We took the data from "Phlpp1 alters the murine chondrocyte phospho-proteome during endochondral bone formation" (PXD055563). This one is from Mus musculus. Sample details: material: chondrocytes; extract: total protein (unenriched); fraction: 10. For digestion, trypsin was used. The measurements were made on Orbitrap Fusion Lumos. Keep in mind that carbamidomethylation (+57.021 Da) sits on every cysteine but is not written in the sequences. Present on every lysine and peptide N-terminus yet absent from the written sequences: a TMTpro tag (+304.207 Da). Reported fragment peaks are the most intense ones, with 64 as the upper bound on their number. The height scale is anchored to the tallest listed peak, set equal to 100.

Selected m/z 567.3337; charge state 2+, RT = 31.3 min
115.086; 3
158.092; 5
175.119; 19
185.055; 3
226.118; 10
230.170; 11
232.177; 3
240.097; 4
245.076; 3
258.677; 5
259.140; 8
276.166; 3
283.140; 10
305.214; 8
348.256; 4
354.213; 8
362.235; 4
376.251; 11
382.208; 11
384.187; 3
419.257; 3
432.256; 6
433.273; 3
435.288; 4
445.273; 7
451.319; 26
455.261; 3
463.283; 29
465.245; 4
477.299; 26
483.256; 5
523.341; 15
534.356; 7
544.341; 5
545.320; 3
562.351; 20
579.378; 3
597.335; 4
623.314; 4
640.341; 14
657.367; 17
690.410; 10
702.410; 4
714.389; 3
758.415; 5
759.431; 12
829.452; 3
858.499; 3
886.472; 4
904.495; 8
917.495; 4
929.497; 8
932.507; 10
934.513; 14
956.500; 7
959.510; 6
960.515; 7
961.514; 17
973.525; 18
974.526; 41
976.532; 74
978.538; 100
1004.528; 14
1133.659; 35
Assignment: ATPQGVTR
Certainty: high
Other contenders: nothing close
Calculated mass: 1132.6525 Da; Precursor error: +0.3 ppm; Cleavages seen: 6 of 7; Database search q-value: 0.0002; Protein: La-related protein 4 (Larp4, Q8BWW4); Measured neutral mass: 1132.653 Da; Order not shown by the fragments: P3-Q4
Fragment ions: 1133.659 parent, 477.299 b2, 175.119 y1, 657.367 y6, 640.341 y6-NH3, 759.431 b5, 376.251 b1, 305.214 cleaved tag, 259.140 y2-NH3, 432.256 y4, 158.092 y1-NH3, 758.415 y7, 348.256 a1, 702.410 b4, 276.166 y2, 858.499 b6